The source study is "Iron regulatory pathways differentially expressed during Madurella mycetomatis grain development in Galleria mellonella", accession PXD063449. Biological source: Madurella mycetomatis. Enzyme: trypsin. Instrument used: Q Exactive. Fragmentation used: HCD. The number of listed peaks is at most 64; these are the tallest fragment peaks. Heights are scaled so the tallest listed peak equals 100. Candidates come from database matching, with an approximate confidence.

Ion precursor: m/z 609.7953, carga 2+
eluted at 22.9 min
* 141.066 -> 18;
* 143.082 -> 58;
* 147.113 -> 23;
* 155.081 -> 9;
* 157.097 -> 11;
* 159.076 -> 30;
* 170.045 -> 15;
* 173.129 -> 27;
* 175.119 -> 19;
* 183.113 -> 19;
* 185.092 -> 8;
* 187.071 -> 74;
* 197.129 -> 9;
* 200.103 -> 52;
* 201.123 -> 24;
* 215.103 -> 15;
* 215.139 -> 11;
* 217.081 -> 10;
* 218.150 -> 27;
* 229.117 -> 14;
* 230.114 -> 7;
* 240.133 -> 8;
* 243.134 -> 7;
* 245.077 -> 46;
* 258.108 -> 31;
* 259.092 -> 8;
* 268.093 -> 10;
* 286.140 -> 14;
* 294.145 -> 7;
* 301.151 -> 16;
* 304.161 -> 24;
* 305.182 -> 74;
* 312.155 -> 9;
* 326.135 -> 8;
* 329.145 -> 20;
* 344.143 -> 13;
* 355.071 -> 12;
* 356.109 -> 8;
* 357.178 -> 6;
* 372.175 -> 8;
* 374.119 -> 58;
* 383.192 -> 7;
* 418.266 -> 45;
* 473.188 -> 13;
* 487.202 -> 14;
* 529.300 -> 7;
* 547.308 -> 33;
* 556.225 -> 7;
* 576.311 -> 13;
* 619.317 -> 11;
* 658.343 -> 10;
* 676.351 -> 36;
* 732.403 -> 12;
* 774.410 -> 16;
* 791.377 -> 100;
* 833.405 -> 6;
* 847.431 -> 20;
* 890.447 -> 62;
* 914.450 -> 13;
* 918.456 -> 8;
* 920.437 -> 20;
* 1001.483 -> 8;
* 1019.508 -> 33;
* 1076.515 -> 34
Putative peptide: AAGEVDEELSAK, probability 0.99
Molecular formula: C50H83N13O22
Precursor mass error: -1.2 ppm
Backbone bonds with an ion: 10 of 11
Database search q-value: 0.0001
Protein's organism: Madurella mycetomatis
Order taken from the database: none
Interpreted peaks:
y1	147.113
y2	218.150
y3	305.182
y4	418.266
y5	547.308
y6	676.351
y7	791.377
y8	890.447
y10	1076.515
b2	143.082
b3	200.103
b4	329.145
y2-17	201.123
y5-18	529.300
y6-18	658.343
y9-18	1001.483
a4	301.151
SA-18 internal	141.066
SA internal	159.076
GE internal	187.071
VD internal	215.103
EL-28 internal	215.139
DE-28 internal	217.081
EV internal	229.117
EL internal	243.134
DE internal	245.077
AGE internal	258.108
EE internal	259.092
GEV internal	286.140
EVD-18 internal	326.135
EVD internal	344.143
DEE-18 internal	356.109
AGEV internal	357.178
EEL internal	372.175
DEE internal	374.119
EVDE internal	473.188
DEEL internal	487.202